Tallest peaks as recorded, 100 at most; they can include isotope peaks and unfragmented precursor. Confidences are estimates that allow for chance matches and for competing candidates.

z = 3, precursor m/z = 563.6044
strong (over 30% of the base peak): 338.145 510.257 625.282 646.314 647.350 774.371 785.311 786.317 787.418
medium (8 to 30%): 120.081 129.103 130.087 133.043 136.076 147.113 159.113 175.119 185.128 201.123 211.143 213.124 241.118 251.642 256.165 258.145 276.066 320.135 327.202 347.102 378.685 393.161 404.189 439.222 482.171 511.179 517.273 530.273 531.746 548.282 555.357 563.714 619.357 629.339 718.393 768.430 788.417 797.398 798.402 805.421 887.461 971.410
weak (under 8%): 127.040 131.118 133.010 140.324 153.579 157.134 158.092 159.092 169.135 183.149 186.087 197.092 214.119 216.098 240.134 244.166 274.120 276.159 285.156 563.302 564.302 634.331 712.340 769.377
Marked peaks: y1 (147.113), y2 (276.159), y3 (439.222), y4 (510.257), y5 (625.282), y6 (785.311), y6 2+ (393.161), y8 (971.410), b3 (338.145), b5 (548.282), b6 (647.350), b7 (718.393), b8 (805.421), y1-H2O (129.103), y1-NH3 (130.087), y2-H2O (258.145), b3-H2O (320.135), b5-H2O (530.273), b6-H2O (629.339), b8-H2O (787.418), a6 (619.357), internal PL-CO (183.149), internal PL (211.143), internal C(+57.02)N(+0.98) (276.066), internal C(+57.02)N(+0.98)A (347.102), immonium C(cam) (133.043), immonium Y (136.076), y6 isotope (786.317), b8-H2O isotope (788.417)
Suggested sequence: EAHPLVASVC(+57.02)N(+0.98)AYEK
Certainty: 99%
PTMs: carbamidomethylation on C10 and deamidation on N11 | Chemical formula: C73H113N19O25S | Matched intensity: 55% | Cleavages seen: 11 of 14 | Organism: Homo sapiens | Precursor neutral mass: 1687.791 Da | Order not shown by the fragments: E1-H3, P4-L5

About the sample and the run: The specimen is from Homo sapiens. The sample: material: omental adipose tissue; method: label-free, Q Exactive. The protease used was trypsin. Ions fragmented via HCD.